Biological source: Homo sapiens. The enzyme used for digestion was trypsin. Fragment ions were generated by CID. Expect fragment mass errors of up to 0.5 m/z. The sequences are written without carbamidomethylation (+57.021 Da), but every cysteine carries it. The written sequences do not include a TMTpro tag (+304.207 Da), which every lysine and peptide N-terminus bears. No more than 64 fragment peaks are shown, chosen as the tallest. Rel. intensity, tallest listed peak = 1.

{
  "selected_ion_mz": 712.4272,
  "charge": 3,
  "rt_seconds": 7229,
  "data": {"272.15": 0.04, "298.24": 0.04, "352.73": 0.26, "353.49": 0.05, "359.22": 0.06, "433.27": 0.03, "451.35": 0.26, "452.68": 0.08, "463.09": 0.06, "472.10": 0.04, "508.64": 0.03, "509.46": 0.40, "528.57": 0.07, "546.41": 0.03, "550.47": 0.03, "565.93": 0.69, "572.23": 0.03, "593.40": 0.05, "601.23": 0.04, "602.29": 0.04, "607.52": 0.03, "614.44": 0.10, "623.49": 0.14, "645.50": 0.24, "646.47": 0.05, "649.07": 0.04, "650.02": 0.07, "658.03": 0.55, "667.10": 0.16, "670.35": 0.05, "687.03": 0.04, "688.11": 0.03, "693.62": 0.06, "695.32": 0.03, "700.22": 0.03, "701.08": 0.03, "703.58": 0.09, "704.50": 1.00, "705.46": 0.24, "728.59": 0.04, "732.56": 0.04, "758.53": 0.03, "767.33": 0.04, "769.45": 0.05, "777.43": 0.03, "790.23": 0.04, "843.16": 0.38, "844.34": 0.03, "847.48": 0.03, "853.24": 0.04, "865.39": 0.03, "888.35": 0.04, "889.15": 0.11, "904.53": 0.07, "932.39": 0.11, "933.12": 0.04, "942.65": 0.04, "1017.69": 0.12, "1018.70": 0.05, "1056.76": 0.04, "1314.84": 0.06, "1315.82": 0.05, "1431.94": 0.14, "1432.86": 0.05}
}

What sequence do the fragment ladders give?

Precursor at m/z 712.4272 and 3+, hence neutral mass 2134.260 Da.

y series, C-terminal end first, starting from the mass of water plus a proton (19.018):
y1 451.35: +432.33 = K(+304.21)
y2 550.47: +99.12 = V
y4 704.50: +154.03 = a mass that would fit G + P
Delta (MH+ - last y): 1430.77 = a gap of unknown composition

b ladder, read from the N-terminal end, beginning with a proton (1.007):
b1 433.27: +432.26 = Q with the terminal +304.21
b2 546.41: +113.14 = L/I
b3 645.50: +99.09 = V
b4 732.56: +87.06 = S
b5 847.48: +114.92 = D
b6 904.53: +57.05 = G
b7 1017.69: +113.16 = L/I
b? 1431.94: +414.25 = a gap of unknown composition

The steps fix QLVSDGL[gap 414.25][gap 154.03]VK, where a mass stands for residues that they leave open. Read L as L or I.

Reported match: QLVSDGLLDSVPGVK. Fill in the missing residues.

414.25: LDSV, 414.211 by calculation
154.03: PG, 154.074 by calculation
Peptide mass: 2134.249 Da (calculated).

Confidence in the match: 0.99
Ion assignments:
y4^2: 352.73
b1: 433.27
y1: 451.35
b7^2: 509.46
b2: 546.41
y2: 550.47
b8^2: 565.93
b9-H2O^2: 614.44
b9^2: 623.49
b3: 645.50
b3 iso1: 646.47
b10-H2O^2: 658.03
b10^2: 667.10
y4: 704.50
y4 iso1: 705.46
b4: 732.56
b14^2: 843.16
b5: 847.48
b6: 904.53
b7: 1017.69
b7 iso1: 1018.70
b10-H2O: 1314.84
b10-H2O iso1: 1315.82
b11: 1431.94
b11 iso1: 1432.86